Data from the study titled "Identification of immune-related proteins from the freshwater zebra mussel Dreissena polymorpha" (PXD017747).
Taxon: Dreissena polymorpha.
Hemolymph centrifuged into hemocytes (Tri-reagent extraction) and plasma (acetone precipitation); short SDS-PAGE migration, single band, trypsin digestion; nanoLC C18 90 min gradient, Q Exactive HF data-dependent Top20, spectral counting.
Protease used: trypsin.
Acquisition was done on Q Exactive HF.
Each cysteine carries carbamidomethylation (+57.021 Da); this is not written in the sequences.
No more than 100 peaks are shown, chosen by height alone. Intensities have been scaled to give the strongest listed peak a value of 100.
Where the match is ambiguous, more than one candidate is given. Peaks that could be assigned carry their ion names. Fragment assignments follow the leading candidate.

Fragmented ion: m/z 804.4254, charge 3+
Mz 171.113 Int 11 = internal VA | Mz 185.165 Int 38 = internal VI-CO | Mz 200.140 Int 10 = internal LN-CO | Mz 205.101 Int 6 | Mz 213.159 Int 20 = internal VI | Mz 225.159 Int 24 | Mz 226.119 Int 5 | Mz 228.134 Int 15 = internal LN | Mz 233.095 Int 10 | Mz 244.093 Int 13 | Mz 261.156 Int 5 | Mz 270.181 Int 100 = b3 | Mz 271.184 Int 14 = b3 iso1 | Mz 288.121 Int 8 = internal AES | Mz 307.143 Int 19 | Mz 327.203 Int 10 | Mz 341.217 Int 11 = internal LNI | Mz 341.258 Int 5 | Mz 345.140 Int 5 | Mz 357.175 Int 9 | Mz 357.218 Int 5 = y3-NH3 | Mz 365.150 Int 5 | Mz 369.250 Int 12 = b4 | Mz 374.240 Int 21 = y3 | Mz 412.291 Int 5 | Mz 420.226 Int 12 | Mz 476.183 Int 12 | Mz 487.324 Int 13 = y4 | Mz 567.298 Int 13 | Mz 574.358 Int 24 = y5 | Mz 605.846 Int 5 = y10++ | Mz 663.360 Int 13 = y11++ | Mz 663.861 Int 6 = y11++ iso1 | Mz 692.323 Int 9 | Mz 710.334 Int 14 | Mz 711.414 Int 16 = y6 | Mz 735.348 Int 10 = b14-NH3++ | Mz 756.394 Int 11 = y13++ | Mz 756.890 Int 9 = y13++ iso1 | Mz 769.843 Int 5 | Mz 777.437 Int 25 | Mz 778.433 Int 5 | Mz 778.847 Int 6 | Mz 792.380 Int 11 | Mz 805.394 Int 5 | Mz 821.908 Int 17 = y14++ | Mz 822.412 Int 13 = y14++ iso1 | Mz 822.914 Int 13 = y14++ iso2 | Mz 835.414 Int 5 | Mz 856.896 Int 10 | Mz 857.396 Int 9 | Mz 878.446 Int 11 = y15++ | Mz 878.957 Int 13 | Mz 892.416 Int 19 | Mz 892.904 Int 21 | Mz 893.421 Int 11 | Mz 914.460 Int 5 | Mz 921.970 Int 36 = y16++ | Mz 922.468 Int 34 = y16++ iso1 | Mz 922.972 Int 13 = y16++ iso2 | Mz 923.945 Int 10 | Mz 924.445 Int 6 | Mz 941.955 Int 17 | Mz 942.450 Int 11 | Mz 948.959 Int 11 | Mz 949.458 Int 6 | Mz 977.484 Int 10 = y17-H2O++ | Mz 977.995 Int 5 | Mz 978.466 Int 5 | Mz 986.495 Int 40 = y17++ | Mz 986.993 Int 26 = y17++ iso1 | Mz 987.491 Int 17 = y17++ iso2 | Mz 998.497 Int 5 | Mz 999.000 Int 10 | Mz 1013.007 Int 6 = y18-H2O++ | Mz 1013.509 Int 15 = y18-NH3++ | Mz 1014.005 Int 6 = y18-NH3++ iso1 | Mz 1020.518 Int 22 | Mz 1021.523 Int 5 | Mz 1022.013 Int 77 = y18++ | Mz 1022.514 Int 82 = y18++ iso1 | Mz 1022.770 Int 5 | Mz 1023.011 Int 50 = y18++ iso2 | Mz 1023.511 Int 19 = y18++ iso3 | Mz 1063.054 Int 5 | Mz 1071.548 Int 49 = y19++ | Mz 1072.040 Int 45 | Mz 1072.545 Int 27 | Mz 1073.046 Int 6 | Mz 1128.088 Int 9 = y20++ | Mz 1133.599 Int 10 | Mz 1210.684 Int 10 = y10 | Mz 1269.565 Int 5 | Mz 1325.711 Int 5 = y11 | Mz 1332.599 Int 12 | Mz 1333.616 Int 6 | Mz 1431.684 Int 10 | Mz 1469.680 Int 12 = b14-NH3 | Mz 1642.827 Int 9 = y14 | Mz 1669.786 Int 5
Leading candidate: GVIVAESIMADDRETLHSLNIK - near certain, 99%
Elemental formula: C103H175N29O35S | Theoretical neutral mass: 2410.2526 Da | Matched intensity: 62% | Cleavages seen: 14 of 21 | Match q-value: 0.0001 | From protein: Vitellogenin domain-containing protein (DPMN_192633, A0A9D4BFA6) | Organism: Dreissena polymorpha | Measured neutral mass: 2410.254 Da